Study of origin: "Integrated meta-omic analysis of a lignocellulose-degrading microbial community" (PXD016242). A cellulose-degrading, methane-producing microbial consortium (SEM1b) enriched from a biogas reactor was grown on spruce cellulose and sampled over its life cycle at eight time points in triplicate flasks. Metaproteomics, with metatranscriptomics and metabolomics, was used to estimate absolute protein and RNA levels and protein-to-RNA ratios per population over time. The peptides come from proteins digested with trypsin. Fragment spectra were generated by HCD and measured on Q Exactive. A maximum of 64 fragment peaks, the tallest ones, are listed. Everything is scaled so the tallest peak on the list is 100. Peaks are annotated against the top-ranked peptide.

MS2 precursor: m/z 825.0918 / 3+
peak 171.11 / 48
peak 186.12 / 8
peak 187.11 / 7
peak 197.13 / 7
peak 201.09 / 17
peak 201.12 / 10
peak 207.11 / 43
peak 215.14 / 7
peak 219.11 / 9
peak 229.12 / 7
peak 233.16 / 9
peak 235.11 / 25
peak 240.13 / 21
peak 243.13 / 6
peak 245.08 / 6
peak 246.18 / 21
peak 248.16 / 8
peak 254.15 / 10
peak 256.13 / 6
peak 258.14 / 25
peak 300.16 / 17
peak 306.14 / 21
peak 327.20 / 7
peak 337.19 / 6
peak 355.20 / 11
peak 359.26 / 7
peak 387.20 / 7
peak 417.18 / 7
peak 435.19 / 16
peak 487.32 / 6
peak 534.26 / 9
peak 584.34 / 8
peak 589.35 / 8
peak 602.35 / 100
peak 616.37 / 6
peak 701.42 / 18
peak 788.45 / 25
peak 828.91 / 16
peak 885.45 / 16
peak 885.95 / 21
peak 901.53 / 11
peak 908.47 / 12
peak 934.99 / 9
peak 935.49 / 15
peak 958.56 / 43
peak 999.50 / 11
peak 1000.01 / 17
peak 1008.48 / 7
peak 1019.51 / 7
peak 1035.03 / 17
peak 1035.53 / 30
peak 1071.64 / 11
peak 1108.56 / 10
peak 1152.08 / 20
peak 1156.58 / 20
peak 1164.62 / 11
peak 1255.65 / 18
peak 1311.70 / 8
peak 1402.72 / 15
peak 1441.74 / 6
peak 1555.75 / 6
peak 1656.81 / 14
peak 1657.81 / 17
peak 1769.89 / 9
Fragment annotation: 246.18 = y2 +VK, 359.26 = y3 +I, 487.32 = y4 +Q, 616.37 = y5 +Q[+0.9840], 908.47 = y7 +YQ[+0.9840], 1164.62 = y9 +KQ, 1311.70 = y10 +F, 1656.81 = y13 +TDE, 828.91 = y13++, 1769.89 = y14 +L, 885.45 = y14++, 934.99 = y15++ +V, 999.50 = y16++ +E, 1035.03 = y17++ +A, 1108.56 = y18++ +F, 1152.08 = y19++ +S, 171.11 = b2 +AV, 258.14 = b3 +S, 240.13 = b3-H2O, 387.20 = b4-H2O, 300.16 = int(AEV), 306.14 = int(SFA), 435.19 = int(SFAE), 885.95 = y14++ iso1, 935.49 = y15++ iso1, 1000.01 = y16++ iso1, 1035.53 = y17++ iso1, 1657.81 = y13 iso1
Call: AVSFAEVLTDEFKQYQ[+0.9840]Q[+0.9840]QIVK 95%
Modifications: deamidation on Q16 and deamidation on Q17 | Error: +4.5 ppm | From protein: Serine hydroxymethyltransferase (glyA, A3DEB1) | Protein positions: 270-290 | Protein's organism: Acetivibrio thermocellus | Order taken from the database: A1-V2, T9-E11, K13-Q14, Y15-Q16, V20-K21